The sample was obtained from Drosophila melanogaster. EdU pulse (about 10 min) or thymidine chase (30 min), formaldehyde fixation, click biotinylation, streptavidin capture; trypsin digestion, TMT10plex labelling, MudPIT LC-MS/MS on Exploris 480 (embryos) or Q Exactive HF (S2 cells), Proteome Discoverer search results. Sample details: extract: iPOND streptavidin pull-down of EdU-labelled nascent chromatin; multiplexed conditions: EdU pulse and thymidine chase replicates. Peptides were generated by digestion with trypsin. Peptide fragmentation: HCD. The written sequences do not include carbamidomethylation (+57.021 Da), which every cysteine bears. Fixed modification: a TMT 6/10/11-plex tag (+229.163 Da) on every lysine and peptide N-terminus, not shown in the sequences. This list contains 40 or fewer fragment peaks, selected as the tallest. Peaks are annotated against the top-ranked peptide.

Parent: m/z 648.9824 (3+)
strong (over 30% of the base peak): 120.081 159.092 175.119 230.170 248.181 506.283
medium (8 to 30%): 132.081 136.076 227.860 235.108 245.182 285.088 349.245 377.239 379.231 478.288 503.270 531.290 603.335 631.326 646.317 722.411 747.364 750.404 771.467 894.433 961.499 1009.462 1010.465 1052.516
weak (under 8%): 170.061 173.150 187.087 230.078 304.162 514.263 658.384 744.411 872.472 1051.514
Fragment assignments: 175.119 y1 +R; 304.162 y2 +E; 531.290 y4 +NL; 646.317 y5 +D; 747.364 y6 +T; 894.433 y7 +F; 1009.462 y8 +D; 377.239 b1 +F; 506.283 b2 +E; 603.335 b3 +P; 750.404 b4 +F; 1051.514 b6 +WD; 514.263 y4-NH3; 349.245 a1; 478.288 a2; 722.411 a4; 230.078 int DN; 120.081 immonium F; 159.092 immonium W; 230.170 tag ion; 1010.465 y8 isotope
Proposed sequence: FEPFWDFTDNLER
ID confidence: confident, 99%
Chemical formula: C89[13C]4H126N19[15N]O26 | Monoisotopic mass: 1943.9257 Da | Mass error: -0.2 ppm | Taxon: Drosophila melanogaster | Neutral mass: 1943.925 Da